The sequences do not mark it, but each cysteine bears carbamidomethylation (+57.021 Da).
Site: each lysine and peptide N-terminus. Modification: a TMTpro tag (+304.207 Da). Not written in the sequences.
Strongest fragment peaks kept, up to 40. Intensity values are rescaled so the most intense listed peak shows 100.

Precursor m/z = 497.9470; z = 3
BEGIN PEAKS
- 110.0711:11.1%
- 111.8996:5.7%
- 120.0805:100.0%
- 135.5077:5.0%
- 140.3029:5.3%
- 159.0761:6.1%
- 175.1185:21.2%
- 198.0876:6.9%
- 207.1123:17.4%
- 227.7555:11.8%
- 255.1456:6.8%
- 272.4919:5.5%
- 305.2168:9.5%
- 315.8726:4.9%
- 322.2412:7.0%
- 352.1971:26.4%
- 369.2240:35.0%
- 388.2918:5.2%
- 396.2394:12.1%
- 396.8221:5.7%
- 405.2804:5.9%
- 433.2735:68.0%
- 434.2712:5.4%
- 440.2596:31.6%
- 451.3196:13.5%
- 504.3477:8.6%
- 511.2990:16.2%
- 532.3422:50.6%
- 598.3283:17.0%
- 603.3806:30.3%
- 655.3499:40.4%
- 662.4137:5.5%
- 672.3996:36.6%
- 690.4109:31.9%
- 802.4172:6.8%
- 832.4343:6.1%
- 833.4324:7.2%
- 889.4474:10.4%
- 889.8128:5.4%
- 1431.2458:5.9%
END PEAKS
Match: QVASFGSAAPPR
Match confidence: very high
Modified residues: only the fixed ones | Theoretical neutral mass: 1490.8166 Da | Precursor error: +1.7 ppm | Intensity explained: 78% | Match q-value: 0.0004 | Source protein: Protein mono-ADP-ribosyltransferase PARP4 (PARP4, Q9UKK3) | Organism: Homo sapiens | Observed mass: 1490.819 Da | Order not shown by the fragments: none
Peak assignments: y1 = 175.1185, y3 = 369.2240, y4 = 440.2596, y5 = 511.2990, y6 = 598.3283, y7 = 655.3499, y8 = 802.4172, y9 = 889.4474, b1 = 433.2735, b2 = 532.3422, b3 = 603.3806, b4 = 690.4109, y2-NH3 = 255.1456, y3-NH3 = 352.1971, b4-H2O = 672.3996, a1 = 405.2804, a2 = 504.3477, a4 = 662.4137, internal-AS = 159.0761, imm F = 120.0805

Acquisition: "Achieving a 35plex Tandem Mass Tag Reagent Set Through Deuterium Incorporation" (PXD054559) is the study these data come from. Organism of origin: Homo sapiens. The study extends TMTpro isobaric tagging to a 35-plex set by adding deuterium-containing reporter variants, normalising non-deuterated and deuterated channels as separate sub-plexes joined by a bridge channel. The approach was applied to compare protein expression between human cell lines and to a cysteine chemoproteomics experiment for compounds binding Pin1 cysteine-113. Enzyme used for proteolysis: trypsin. Fragmented using HCD.